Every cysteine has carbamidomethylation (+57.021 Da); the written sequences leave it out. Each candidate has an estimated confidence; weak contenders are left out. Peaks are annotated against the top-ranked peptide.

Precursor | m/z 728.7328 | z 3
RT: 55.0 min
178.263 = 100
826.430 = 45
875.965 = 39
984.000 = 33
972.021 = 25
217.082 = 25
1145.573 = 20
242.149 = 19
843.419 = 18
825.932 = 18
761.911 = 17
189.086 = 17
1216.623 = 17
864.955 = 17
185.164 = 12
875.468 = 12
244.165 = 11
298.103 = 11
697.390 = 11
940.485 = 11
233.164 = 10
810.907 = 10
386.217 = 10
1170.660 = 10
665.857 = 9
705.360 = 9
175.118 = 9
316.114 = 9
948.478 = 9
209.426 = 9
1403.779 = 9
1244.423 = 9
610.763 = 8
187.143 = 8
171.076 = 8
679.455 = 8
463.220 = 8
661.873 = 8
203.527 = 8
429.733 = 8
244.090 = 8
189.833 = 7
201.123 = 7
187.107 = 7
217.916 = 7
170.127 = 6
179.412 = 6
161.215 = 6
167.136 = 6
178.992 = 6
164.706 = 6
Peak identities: 244.165 y2, 386.217 y7(2+), 429.733 y8(2+), 1145.573 y11, 1216.623 y12, 864.955 y17(2+), 972.021 y19(2+), 242.149 b2
Potential peptides: {"LQTLATNLLASEASDKGNLPK": 0.90}
PTMs: none | Error: -1.5 ppm | Intensity explained: 17% | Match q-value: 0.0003 | Protein: WD repeat-containing protein 7 (WDR7, A0A096MRX1) | Location: 648-668 | Neutral mass: 2183.177 Da | Order not fixed by the main ion series: L1-Q2, T3-L4, A5-L9, S11-A13, D15-L19, P20-K21

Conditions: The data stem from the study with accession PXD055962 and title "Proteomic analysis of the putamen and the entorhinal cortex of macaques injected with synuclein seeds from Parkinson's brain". Conditions of this sample: organism: Papio (baboon). Proteolytic enzyme: trypsin. The instrument in this experiment was Orbitrap Fusion Lumos; ions were fragmented by HCD.